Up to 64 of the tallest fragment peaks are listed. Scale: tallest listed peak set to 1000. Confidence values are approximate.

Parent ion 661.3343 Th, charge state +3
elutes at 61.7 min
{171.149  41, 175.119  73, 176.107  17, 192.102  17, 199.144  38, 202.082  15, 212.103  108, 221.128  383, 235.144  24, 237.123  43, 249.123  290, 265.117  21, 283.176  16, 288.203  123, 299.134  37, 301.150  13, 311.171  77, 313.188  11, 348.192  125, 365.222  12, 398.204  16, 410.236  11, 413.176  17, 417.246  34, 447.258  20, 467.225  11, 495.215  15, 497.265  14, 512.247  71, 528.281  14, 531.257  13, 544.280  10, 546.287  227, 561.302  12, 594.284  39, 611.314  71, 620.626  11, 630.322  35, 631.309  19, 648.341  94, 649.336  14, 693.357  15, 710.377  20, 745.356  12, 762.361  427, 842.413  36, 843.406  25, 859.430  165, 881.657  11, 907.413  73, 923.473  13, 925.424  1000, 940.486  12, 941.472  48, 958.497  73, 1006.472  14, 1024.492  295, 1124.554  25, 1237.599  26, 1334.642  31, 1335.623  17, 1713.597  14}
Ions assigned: 175.12 y(1) +R | 288.20 y(2) +I | 417.25 y(3) +E | 546.29 y(4) +E | 762.36 y(6) +TD | 925.42 y(7) +Y | 1024.49 y(8) +V | 1237.60 y(10) +NV | 249.12 b(2) +TF | 348.19 b(3) +V | 447.26 b(4) +V | 561.30 b(5) +N | 648.34 b(6) +S | 859.43 b(8) +PN | 958.50 b(9) +V | 528.28 y(4)-H2O | 907.41 y(7)-H2O | 544.28 b(5)-NH3 | 630.32 b(6)-H2O | 631.31 b(6)-NH3 | 940.49 b(9)-H2O | 941.47 b(9)-NH3 | 221.13 a(2) | 171.15 int. VV-CO | 199.14 int. VV | 202.08 int. NS | 212.10 int. PN | 237.12 int. YT-CO | 265.12 int. YT | 299.13 int. NSP | 301.15 int. VNS | 311.17 int. PNV | 313.19 int. VVN | 398.20 int. VNSP | 410.24 int. PNVV | 413.18 int. NSPN
Peptide matches: {"TFVVNSPNVVYTDEEIR": "99%"}
Mass error: +0.9 ppm
Intensity explained: 87%
Backbone bonds with an ion: 14 of 16
Species: Sordaria macrospora

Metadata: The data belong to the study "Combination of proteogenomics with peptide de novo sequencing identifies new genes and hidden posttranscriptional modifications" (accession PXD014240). Sample organism: Sordaria macrospora. The sample: strain: R19027 (wild type); genotype: wild type; genome: PRJNA391581; material: mycelium; time: 7 days; medium: BMM liquid medium; method: trypsin digestion, pH 8. Cleaved with trypsin.